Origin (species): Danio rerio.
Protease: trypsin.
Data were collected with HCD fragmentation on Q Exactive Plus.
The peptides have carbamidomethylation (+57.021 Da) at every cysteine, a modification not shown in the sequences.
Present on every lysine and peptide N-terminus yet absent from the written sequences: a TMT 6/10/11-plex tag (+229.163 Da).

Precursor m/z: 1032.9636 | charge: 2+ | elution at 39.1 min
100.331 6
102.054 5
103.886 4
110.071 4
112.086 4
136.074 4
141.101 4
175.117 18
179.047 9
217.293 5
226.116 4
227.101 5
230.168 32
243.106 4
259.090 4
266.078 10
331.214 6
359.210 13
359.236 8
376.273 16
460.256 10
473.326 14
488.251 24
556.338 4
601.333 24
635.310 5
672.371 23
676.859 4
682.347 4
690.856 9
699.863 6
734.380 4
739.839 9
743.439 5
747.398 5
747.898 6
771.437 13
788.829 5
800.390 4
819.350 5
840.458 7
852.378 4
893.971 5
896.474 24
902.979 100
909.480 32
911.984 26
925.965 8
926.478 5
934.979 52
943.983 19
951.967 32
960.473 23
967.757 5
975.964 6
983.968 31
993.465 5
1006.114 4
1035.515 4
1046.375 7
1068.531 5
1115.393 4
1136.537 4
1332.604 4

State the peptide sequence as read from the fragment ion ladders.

A precursor at m/z 1032.9636 with charge 2+ means a neutral mass of 2063.913 Da.

Start at 19.018 (water plus a proton) and follow the y series from the C-terminus:
y1 175.117: +156.099 = R
y3 359.236: +184.119 = tentatively A + L/I, order unknown
y5 635.310: +276.074 = tentatively E + M(+15.99), order unknown
y6 734.380: +99.070 = V
y8 960.473: +226.093 = tentatively E + P, order unknown
What remains between the final y ion and the whole peptide (MH+)? 1104.45 = a gap of unknown composition

From a start of one proton (1.007), the b ions read from the N-terminal end:
b1 359.210: +358.203 = E with the terminal +229.16
b2 488.251: +129.041 = E
b3 601.333: +113.082 = L/I
b4 672.371: +71.038 = A
b5 771.437: +99.066 = V

The complement of y 960.473 lies 334.02 from b 771.437: a gap of unknown composition

Combined: EELAV[334.02][226.093]V[276.074][184.119]R. These steps give only the mass of each gap. Mass does not tell L from I, so L stands for either.

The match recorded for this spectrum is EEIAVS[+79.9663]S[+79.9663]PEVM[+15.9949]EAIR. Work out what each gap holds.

S[+79.9663]S[+79.9663] weighs 333.997, for the gap of 334.02.
PE weighs 226.095, for the gap of 226.093.
M[+15.9949]E weighs 276.078, for the gap of 276.074.
AI weighs 184.121, for the gap of 184.119.
Calculated mass 2063.909 Da; observed 2063.913 Da.

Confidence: 99%
Labelled peaks: Imm-E = 102.05, Imm-R-NH3 = 112.09, y1 = 175.12, intact tag = 230.17, a1 = 331.21, b1 = 359.21, y3 = 359.24, a2 = 460.26, b2 = 488.25, b3 = 601.33, y5 = 635.31, b4 = 672.37, y6 = 734.38, a5 = 743.44, b5 = 771.44, b6-H3PO4 = 840.46, y8-CH4SO = 896.47, y8 = 960.47, prec-H3PO4 2+ = 983.97, b10-H3PO4 = 1332.60